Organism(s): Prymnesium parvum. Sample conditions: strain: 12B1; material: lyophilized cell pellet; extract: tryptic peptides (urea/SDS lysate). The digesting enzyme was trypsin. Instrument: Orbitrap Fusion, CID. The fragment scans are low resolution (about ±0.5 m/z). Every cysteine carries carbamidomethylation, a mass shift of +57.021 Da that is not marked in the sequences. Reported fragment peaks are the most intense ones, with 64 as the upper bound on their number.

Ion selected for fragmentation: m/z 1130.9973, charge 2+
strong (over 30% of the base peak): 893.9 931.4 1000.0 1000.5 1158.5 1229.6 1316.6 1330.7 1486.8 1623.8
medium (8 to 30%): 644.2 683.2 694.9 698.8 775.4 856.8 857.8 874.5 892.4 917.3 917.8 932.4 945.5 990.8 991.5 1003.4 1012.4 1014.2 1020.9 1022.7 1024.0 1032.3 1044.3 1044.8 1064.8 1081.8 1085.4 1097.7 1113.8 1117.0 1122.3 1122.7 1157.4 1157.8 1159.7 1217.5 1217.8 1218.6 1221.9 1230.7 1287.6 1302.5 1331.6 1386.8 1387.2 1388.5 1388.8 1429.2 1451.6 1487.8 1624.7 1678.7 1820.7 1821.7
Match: MMPDYHGLSANIGGSSSDFFK
Certainty: 0.99
Calculated monoisotopic mass: 2259.9929 Da
Matched intensity: 53%
Bond coverage: 11 of 20
Protein: Uncharacterized protein (AB1Y20_022952, A0AB34JFN5)
Taxon: Prymnesium parvum
Measured neutral mass: 2259.980 Da
Order not fixed by the main ion series: P3-D4, G7-L8, G14-D18, F19-K21
Labelled peaks:
| m/z | ion |
|---|---|
| 874.5 | y8 |
| 931.4 | y9 |
| 1158.5 | y11 |
| 1229.6 | y12 |
| 1316.6 | y13 |
| 1486.8 | y15 |
| 1623.8 | y16 |
| 893.9 | y17(2+) |
| 1000.0 | y19(2+) |
| 775.4 | b6 |
| 945.5 | b8 |
| 1032.3 | b9 |
| 1217.5 | b11 |
| 1330.7 | b12 |
| 1820.7 | b18 |
| 917.3 | a8 |
| 932.4 | y9 M+1 |
| 1159.7 | y11 M+1 |
| 1230.7 | y12 M+1 |
| 1331.6 | b12 M+1 |
| 1487.8 | y15 M+1 |
| 1624.7 | y16 M+1 |
| 1821.7 | b18 M+1 |